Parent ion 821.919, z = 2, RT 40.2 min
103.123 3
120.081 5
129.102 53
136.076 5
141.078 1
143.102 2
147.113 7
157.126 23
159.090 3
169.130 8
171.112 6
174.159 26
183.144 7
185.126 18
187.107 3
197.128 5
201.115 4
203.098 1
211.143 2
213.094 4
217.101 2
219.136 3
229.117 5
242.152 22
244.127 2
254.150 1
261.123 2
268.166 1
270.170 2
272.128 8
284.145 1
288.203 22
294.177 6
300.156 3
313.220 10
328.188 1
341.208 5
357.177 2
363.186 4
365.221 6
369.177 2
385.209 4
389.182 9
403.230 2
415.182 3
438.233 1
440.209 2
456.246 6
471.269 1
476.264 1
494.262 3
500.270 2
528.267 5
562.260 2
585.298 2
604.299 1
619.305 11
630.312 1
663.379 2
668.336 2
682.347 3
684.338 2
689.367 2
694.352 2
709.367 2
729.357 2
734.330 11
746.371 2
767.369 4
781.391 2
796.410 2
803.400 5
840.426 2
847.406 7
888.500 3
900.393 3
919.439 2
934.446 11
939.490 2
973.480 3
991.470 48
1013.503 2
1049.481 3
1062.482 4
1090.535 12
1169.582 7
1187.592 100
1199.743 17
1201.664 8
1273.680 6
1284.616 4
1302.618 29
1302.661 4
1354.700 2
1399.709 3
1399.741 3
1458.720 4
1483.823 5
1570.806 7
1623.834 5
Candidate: no reliable match
Neutral mass: 1641.823 Da

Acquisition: Cleaved with trypsin.